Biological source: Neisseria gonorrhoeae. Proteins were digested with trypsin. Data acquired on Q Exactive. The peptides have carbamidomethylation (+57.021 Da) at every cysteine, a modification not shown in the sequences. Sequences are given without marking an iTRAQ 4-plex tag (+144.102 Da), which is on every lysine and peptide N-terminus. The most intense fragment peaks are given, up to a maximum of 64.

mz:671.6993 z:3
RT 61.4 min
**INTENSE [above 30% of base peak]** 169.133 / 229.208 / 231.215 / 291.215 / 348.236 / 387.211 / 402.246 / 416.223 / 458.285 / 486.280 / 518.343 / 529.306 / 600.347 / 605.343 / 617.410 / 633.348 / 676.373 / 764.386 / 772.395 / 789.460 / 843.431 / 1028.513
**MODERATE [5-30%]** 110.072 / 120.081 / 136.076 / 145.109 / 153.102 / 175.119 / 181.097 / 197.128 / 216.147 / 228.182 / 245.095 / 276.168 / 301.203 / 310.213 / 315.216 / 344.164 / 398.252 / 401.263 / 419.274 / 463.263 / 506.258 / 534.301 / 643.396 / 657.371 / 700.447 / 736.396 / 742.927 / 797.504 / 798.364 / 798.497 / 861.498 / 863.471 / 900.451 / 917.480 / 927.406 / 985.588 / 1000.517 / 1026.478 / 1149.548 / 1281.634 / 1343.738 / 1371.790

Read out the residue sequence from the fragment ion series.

The precursor at m/z 671.6993 with charge 3+ has a neutral mass of 2012.076 Da.

Take water plus a proton (19.018) as the start and read the y series from the C-terminus:
y1 291.215: +272.197 = K(+144.10)
y2 348.236: +57.021 = G
y3 463.263: +115.027 = D
y4 534.301: +71.038 = A
y5 605.343: +71.042 = A
y6 676.373: +71.030 = A
y7 789.460: +113.087 = L/I
y9 985.588: +196.128 = maybe P + V; order not shown
Delta mass, final y ion to intact peptide (MH+): 1027.50 = a gap of unknown composition

Reading from the N-terminal end, the b series starts at a proton (1.007):
b? 301.203: +300.196 = maybe R, or G + V, after taking off the terminal +144.10; order not shown
b? 416.223: +115.020 = D
b? 529.306: +113.083 = L/I
b? 600.347: +71.041 = A
b? 657.371: +57.024 = G
b? 772.395: +115.024 = possibly D
b? 843.431: +71.036 = A
b? 900.451: +57.020 = G
b? 1028.513: +128.062 = Q

Result: {300.196}DLAG{115.024}AGQ{196.128}LAAADGK, incomplete where a mass is shown. L stands for leucine or isoleucine, which have the same mass.

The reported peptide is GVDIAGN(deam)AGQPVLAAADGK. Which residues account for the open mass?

300.196 = (itraq4)-GV (calculated 300.192)
115.024 = N(deam) (calculated 115.027)
196.128 = PV (calculated 196.121)
Whole peptide: calculated 2012.078 Da, measured 2012.076.

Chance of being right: 0.99
Peaks accounted for:
145.109	intact tag
291.215	y1
301.203	b2
310.213	PVL internal
348.236	y2
416.223	b3
463.263	y3
529.306	b4
534.301	y4
600.347	b5
605.343	y5
657.371	b6
676.373	y6
772.395	b7
789.460	y7
843.431	b8
900.451	b9
985.588	y9
1000.517	a10
1028.513	b10